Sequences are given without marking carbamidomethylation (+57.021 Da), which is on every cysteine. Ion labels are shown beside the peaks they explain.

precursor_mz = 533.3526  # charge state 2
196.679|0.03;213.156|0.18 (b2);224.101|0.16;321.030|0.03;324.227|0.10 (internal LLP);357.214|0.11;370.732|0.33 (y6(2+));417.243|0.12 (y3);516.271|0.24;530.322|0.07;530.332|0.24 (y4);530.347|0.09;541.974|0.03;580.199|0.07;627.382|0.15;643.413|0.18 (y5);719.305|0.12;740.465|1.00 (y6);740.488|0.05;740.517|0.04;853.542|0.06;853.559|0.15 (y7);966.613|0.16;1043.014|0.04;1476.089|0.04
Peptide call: VLLPILIER
Estimated probability: 99%
Next best: nothing close
Calculated mass: 1064.6958 Da; Matched intensity: 61%; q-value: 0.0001; From protein: ADP-L-glycero-D-manno-heptose-6-epimerase (NEF87_004327, A0ABY6HYU7); Protein's organism: Candidatus Lokiarchaeum; Precursor neutral mass: 1064.691 Da

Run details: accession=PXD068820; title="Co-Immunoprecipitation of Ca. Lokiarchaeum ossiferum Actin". Sample source (organism): Candidatus Lokiarchaeum ossiferum. Peptides were generated by digestion with trypsin. The data come from timsTOF HT.